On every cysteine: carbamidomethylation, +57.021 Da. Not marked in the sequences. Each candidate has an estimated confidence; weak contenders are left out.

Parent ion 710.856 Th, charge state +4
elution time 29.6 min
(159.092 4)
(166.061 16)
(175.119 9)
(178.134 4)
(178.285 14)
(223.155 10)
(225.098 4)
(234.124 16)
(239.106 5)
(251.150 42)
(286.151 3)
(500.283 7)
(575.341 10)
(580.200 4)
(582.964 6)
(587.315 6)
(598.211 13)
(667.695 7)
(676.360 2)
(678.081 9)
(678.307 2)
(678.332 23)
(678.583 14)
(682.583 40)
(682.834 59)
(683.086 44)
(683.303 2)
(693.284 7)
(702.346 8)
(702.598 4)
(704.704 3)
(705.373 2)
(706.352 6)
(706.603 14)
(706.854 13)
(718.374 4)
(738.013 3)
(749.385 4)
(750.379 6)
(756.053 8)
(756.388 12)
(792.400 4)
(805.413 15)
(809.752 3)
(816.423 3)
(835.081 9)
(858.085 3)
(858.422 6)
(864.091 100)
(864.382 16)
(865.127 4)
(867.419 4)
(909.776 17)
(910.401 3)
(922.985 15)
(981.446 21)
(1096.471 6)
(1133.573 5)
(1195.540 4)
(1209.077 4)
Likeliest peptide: IHSEEDERPIGRLLVDACYSPVER
Certainty: 0.99
Modifications: only the fixed ones
Chemical formula: C121H194N36O41S
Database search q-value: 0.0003
Residues the ladder does not order: E4-E7, P9-L14, P21-E23
Fragment ions:
(159.092 4) [?]
(166.061 16) [?]
(175.119 9) [y1]
(178.134 4) [?]
(178.285 14) [?]
(223.155 10) [a2]
(225.098 4) [internal-HS]
(234.124 16) [?]
(239.106 5) [?]
(251.150 42) [b2]
(286.151 3) [y2-H2O]
(500.283 7) [y4]
(575.341 10) [?]
(580.200 4) [?]
(582.964 6) [?]
(587.315 6) [y5]
(598.211 13) [?]
(667.695 7) [y17(3+)]
(676.360 2) [?]
(678.081 9) [?]
(678.307 2) [?]
(678.332 23) [?]
(678.583 14) [?]
(682.583 40) [y23(4+)]
(682.834 59) [y23(4+) M+1]
(683.086 44) [y23(4+) M+2]
(683.303 2) [?]
(693.284 7) [b6-H2O]
(702.346 8) [y12-H2O(2+)]
(702.598 4) [?]
(704.704 3) [?]
(705.373 2) [?]
(706.352 6) [prec-H2O(4+)]
(706.603 14) [prec-NH3(4+)]
(706.854 13) [prec-NH3(4+) M+1]
(718.374 4) [?]
(738.013 3) [?]
(749.385 4) [?]
(750.379 6) [y6]
(756.053 8) [?]
(756.388 12) [?]
(792.400 4) [?]
(805.413 15) [?]
(809.752 3) [?]
(816.423 3) [?]
(835.081 9) [y21(3+)]
(858.085 3) [?]
(858.422 6) [?]
(864.091 100) [y22(3+)]
(864.382 16) [?]
(865.127 4) [?]
(867.419 4) [?]
(909.776 17) [y23(3+)]
(910.401 3) [y7]
(922.985 15) [y16(2+)]
(981.446 21) [y8]
(1096.471 6) [y9]
(1133.573 5) [?]
(1195.540 4) [y10]
(1209.077 4) [?]

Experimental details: The specimen is from Escherichia coli. Sample details: run type: fraction series; strain: K12; material: affinity pull-down eluate from cell lysate; genotype: SPA-tagged yacL; treatment: anti-FLAG pull-down, bait YacL; extract: sulfo-SDA crosslinked tryptic peptides, peptide size exclusion fraction; fraction: SEC fraction 07. The protease here was trypsin. The instrument was Orbitrap Fusion Lumos.